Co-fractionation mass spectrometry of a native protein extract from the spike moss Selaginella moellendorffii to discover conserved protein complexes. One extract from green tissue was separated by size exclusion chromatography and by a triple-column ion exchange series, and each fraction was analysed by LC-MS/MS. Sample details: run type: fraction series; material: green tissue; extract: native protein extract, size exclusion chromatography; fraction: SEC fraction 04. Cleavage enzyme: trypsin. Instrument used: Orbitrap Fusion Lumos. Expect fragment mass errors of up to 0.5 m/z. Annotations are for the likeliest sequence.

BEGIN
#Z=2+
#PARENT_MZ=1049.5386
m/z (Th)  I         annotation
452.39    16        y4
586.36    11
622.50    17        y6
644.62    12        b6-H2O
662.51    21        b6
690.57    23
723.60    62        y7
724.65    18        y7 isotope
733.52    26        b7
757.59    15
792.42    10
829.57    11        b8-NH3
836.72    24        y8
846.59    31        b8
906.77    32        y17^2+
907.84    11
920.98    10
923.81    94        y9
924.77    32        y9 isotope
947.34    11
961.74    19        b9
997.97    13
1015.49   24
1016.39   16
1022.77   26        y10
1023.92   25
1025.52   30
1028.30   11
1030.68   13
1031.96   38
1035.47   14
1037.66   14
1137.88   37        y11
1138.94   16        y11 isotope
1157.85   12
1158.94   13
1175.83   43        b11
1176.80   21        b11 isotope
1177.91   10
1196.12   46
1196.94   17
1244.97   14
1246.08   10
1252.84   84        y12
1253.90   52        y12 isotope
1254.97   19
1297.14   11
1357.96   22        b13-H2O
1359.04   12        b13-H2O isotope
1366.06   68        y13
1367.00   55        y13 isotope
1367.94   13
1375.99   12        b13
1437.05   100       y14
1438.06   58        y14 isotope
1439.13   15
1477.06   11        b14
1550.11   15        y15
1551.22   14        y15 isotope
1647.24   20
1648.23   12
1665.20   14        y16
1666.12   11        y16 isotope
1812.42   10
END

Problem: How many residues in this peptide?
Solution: 20 residues in total.

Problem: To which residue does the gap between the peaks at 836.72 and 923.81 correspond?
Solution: A residue mass of 87.03, that of serine (S), matches the observed gap of 87.09.

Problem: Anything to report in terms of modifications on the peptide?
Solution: No, none to report.

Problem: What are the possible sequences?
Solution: ASQFDIALDDVSITGLTFGK [secure, 99%]

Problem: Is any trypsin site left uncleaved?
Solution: Missed cleavages: none.

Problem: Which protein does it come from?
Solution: Prohibitin (SELMODRAFT_444067, D8S700), residues 168 to 187; number of other genes with the same peptide: 1.